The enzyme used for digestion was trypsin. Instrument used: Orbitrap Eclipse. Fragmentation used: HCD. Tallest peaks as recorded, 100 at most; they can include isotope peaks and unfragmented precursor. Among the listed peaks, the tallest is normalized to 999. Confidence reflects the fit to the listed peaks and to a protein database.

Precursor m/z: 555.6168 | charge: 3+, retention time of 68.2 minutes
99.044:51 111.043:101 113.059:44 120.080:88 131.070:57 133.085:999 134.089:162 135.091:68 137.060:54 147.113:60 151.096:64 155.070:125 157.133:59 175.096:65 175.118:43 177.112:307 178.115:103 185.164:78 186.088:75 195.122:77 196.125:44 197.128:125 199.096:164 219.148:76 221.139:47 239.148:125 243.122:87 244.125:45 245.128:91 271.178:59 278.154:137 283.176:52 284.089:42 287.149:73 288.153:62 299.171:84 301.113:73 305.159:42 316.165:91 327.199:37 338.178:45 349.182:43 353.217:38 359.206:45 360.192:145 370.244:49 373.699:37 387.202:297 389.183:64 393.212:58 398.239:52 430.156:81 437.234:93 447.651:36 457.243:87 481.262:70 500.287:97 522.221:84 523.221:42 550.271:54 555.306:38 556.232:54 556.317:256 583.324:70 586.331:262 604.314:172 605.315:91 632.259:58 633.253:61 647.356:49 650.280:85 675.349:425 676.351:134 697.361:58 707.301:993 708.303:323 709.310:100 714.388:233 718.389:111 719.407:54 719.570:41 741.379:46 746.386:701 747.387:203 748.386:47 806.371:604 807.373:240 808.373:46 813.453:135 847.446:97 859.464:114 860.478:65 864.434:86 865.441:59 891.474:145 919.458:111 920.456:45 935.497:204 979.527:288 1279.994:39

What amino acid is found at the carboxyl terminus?
K, that is, lysine.

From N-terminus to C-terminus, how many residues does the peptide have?
Peptide length = 15 residues.

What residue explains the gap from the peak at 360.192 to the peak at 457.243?
The spacing comes out at 97.051. That corresponds to proline (P), residue mass 97.053.

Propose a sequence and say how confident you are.
PVYPFAAIVGQDEMK (99%)

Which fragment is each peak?
mz,ion
120.080,Imm-F
147.113,y1
197.128,b2
278.154,y2
301.113,int GQD
316.165,int PFA
360.192,b3
387.202,int PFAA
389.183,y3-H2O
398.239,int IVGQ
430.156,int GQDE
457.243,b4
500.287,int PFAAI
522.221,y4
523.221,y4 iso1
604.314,b5
605.315,b5 iso1
633.253,y5-NH3
647.356,a6
650.280,y5
675.349,b6
676.351,b6 iso1
707.301,y6
708.303,y6 iso1
709.310,y6 iso2
718.389,a7
746.386,b7
747.387,b7 iso1
748.386,b7 iso2
806.371,y7
807.373,y7 iso1
808.373,y7 iso2
859.464,b8
919.458,y8
920.456,y8 iso1

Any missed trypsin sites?
None present.